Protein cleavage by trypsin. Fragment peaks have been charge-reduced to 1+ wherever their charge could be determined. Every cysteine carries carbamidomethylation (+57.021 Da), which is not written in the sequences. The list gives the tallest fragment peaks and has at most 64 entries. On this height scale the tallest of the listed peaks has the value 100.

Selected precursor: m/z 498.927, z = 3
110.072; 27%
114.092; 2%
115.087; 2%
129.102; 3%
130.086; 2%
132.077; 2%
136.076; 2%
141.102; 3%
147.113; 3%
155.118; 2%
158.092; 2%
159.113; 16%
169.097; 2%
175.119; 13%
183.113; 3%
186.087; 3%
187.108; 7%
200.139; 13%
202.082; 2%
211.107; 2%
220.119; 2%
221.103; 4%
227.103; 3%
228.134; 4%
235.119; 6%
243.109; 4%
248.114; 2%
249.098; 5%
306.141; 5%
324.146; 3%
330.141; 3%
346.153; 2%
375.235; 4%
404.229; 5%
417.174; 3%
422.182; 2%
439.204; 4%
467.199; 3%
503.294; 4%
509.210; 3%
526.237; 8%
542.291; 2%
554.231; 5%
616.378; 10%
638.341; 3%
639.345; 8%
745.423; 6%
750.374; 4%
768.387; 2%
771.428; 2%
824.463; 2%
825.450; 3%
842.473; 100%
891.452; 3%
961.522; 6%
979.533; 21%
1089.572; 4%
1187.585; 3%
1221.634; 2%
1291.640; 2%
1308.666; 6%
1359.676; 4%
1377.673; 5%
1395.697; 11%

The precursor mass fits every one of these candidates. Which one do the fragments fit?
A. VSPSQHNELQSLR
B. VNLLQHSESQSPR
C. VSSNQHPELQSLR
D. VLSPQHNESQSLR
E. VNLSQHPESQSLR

C; VSSNQHPELQSLR. How many b and y ions does each candidate match? 8 for A, 2 for B, 11 for C, 4 for D and 5 for E.

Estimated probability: 0.99
Identified fragments:
842.47	y7
110.07	imm(H)
979.53	y8
159.11	a2
175.12	y1
1395.70	y12
616.38	y5
187.11	b2
235.12	int HP
961.52	y8-H2O
745.42	y6
1308.67	y11
375.24	y3
1089.57	y9-H2O
243.11	int NQ
503.29	y4
825.45	y7-NH3
417.17	int SSNQ
227.10	int PE
467.20	int SNQH
330.14	int SNQ
202.08	int SN
158.09	y1-NH3
824.46	y7-H2O
1221.63	y10
169.10	b2-H2O
1291.64	y11-NH3